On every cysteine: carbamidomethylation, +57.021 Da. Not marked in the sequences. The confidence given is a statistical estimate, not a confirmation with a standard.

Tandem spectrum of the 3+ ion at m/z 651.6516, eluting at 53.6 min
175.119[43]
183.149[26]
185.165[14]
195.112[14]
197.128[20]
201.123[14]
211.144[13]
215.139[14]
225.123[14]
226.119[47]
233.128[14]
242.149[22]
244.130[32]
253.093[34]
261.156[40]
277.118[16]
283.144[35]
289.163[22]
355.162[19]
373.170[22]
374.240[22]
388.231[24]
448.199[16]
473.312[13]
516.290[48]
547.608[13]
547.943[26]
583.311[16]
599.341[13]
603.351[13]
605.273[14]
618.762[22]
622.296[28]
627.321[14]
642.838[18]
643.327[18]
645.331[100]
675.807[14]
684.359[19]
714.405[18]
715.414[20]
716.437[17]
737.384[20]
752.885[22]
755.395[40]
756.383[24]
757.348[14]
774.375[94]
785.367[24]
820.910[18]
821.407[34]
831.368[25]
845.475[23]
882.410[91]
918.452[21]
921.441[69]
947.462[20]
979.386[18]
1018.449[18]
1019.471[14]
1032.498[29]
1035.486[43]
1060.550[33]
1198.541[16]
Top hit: DKEPLTAYNFEEQVNR
Est. probability: 99%
Close rivals: none in contention
Mods: none; Elemental formula: C85H129N23O30; Monoisotopic mass: 1951.9276 Da; Share of listed intensity explained: 51%; Cleavages seen: 13 of 15; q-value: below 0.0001; From protein: Multiple inositol polyphosphate phosphatase 1 (Minpp1, Q9Z2L6); Location: 380-395; Neutral mass: 1951.933 Da; Residues the ladder does not order: D1-K2, P4-L5
Peak identities: 175.119 = y1 | 183.149 = internal PL-CO | 197.128 = internal LT-H2O | 211.144 = internal PL | 215.139 = internal LT | 226.119 = b2-H2O | 244.130 = b2 | 277.118 = internal FE | 289.163 = y2 | 355.162 = b3-H2O | 373.170 = b3 | 388.231 = y3 | 516.290 = y4 | 583.311 = b5 | 627.321 = y5-H2O | 645.331 = y5 | 684.359 = b6 | 737.384 = b7-H2O | 755.395 = b7 | 757.348 = y6-NH3 | 774.375 = y6 | 918.452 = b8 | 921.441 = y7 | 1018.449 = y8-NH3 | 1032.498 = b9 | 1035.486 = y8 | 1198.541 = y9

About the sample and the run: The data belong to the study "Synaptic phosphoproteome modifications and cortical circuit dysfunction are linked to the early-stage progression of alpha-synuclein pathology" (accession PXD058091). The specimen is from Mus musculus. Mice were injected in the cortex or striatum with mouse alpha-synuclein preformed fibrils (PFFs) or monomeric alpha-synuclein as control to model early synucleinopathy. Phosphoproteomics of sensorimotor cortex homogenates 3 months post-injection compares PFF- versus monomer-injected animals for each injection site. Experimental condition: strain: C57; material: sensorimotor cortex homogenate; treatment: alpha-synuclein preformed fibrils; time: 3 months post-injection; extract: phosphopeptide enrichment (PolyMAC). Protease used: trypsin. Mass spectrometer Orbitrap Fusion Lumos, fragmentation HCD.